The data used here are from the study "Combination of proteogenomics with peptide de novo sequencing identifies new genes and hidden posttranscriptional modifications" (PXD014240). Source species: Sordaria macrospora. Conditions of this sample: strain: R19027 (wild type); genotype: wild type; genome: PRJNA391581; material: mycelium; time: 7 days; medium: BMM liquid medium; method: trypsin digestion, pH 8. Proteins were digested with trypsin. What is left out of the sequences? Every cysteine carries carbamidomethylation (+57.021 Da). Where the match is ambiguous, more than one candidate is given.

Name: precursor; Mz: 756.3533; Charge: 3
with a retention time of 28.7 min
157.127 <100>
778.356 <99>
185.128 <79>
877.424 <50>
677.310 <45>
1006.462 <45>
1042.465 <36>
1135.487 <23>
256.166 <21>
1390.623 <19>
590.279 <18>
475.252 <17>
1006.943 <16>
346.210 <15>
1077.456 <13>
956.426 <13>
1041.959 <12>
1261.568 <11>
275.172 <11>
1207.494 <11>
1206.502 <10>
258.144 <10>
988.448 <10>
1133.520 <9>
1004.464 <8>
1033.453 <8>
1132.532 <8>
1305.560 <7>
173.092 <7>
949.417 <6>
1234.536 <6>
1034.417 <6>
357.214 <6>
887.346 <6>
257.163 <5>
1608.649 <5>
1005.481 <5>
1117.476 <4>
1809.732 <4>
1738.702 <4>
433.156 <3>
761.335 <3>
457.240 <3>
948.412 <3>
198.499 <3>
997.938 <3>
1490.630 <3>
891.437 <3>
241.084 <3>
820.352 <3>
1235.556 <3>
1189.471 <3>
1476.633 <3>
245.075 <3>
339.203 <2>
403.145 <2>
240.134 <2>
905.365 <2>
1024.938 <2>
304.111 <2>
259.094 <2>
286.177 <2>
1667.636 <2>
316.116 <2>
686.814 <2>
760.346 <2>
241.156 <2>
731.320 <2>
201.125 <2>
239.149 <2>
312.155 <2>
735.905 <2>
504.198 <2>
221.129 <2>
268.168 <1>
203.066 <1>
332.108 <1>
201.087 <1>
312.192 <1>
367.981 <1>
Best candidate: ALATFDRDNQEEVTSDEAQK [very high]
Modifications: none
Formula: C93H147N27O39
Calculated monoisotopic mass: 2266.0349 Da
Precursor mass error: +1.4 ppm
Intensity explained: 61%
Bonds covered: 12 of 19
Protein match: Eukaryotic translation initiation factor 3 subunit M (SMACR_00633, A0A8S8ZYU7)
Position in protein: 190-209
Species: Sordaria macrospora
Annotated peaks: 173.092 internal-AT, 185.128 b2, 201.087 internal-EA, 201.125 internal-VT, 203.066 internal-SD, 241.084 internal-EE-H2O, 245.075 internal-DE, 256.166 b3, 257.163 y2-H2O, 258.144 y2-NH3, 259.094 internal-EE, 268.168 internal-LAT-H2O, 275.172 y2, 286.177 internal-LAT, 316.116 internal-DEA, 332.108 internal-SDE, 339.203 b4-H2O, 346.210 y3, 357.214 b4, 403.145 internal-SDEA, 433.156 internal-TSDE, 457.240 y4-H2O, 475.252 y4, 590.279 y5, 677.310 y6, 686.814 b12-H2O(2+), 760.346 y7-H2O, 761.335 y7-NH3, 778.356 y7, 877.424 y8, 988.448 y9-H2O, 997.938 y17-NH3(2+), 1006.462 y9, 1033.453 y18-NH3(2+), 1041.959 y18(2+), 1132.532 b10, 1261.568 b11, 1390.623 b12